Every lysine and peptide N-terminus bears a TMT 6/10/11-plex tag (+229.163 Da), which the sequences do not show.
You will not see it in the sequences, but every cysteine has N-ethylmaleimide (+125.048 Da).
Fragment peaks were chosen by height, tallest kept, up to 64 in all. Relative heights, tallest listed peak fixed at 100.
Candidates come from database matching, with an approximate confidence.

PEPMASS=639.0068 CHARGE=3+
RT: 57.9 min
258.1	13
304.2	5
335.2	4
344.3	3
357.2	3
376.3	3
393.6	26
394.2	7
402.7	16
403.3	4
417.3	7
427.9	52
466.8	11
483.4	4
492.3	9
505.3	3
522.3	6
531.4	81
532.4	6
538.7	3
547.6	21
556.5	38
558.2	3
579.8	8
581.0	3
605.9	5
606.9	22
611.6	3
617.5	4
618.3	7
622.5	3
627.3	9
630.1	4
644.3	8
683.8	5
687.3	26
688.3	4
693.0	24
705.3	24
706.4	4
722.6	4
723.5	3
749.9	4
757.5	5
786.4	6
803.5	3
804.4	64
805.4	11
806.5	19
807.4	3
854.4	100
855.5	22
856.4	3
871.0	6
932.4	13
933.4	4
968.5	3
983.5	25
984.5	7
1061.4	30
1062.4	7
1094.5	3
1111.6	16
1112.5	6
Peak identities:
304.2,y2
417.3,y3
644.3,y5
854.4,y7
427.9,y7²⁺
983.5,y8
492.3,y8²⁺
1111.6,y9
556.5,y9²⁺
605.9,y10²⁺
618.3,b4
705.3,b5
804.4,b6
402.7,b6²⁺
932.4,b7
466.8,b7²⁺
1061.4,b8
579.8,b9²⁺
693.0,b11²⁺
749.9,b12²⁺
806.5,b13²⁺
871.0,b14²⁺
1094.5,y9-NH3
687.3,b5-H2O
531.4,b8²⁺ or y4
627.3,y5-NH3 or b10-H2O²⁺
706.4,b5+i
805.4,b6+i
855.5,y7+i
933.4,b7+i
984.5,y8+i
1062.4,b8+i
1112.5,y9+i
Best match: N(+0.98)GDTSVQEPLLNLER, 0.35

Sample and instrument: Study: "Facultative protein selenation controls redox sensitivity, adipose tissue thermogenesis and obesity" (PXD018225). Sample origin: Mus musculus. The study developed a mass spectrometric method to detect selenium incorporated into proteins in place of sulfur, focusing on thermogenic adipose tissue in mice. It examined facultative selenocysteine incorporation at cysteine sites such as UCP1 C253 and the effect of dietary selenium supplementation. Proteins were digested with trypsin. Fragmentation by CID; spectra measured on LTQ Orbitrap Velos. MS2 resolution: low (0.5 m/z tolerance).